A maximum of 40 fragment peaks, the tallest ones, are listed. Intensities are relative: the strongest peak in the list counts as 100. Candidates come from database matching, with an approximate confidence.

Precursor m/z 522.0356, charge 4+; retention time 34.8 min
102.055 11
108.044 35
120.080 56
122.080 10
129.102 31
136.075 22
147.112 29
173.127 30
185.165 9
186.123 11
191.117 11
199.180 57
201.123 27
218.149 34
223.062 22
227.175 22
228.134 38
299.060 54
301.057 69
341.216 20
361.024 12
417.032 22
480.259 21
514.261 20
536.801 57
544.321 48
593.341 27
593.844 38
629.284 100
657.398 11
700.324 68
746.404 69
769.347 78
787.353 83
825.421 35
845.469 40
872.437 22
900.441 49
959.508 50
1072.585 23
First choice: DRIEDASLILNVGDKVEAK (99%)
PTMs: none
Chemical formula: C89H153N25O32
Calculated monoisotopic mass: 2084.1113 Da
Share of listed intensity explained: 67%
Bonds covered: 11 of 18
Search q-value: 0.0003
Neutral mass: 2084.113 Da
Order not shown by the fragments: D1-E4, G13-E17
Peak annotations:
102.055 11 imm E
108.044 35 n/a
120.080 56 n/a
122.080 10 n/a
129.102 31 y1-H2O
136.075 22 n/a
147.112 29 y1
173.127 30 n/a
185.165 9 n/a
186.123 11 n/a
191.117 11 n/a
199.180 57 internal LI-CO
201.123 27 y2-NH3
218.149 34 y2
223.062 22 n/a
227.175 22 internal LI
228.134 38 internal LN
299.060 54 n/a
301.057 69 n/a
341.216 20 internal ILN
361.024 12 n/a
417.032 22 n/a
480.259 21 y9^2
514.261 20 b4
536.801 57 y10^2
544.321 48 n/a
593.341 27 y11^2
593.844 38 y11^2+i
629.284 100 b5
657.398 11 n/a
700.324 68 b6
746.404 69 y7
769.347 78 b7-H2O
787.353 83 b7
825.421 35 n/a
845.469 40 y8
872.437 22 n/a
900.441 49 b8
959.508 50 y9
1072.585 23 y10

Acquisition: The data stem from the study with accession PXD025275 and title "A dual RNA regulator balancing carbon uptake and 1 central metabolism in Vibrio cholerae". The sample was sourced from Vibrio cholerae O1 biovar El Tor str. N16961. Recorded for this sample: material: cell lysate immunoprecipitate; genotype: wild type with empty vector control; treatment: anti-FLAG pull-down; medium: LB; time: mid-log phase. The enzyme used for digestion was trypsin. MS instrument: Q Exactive Plus | fragmentation: HCD.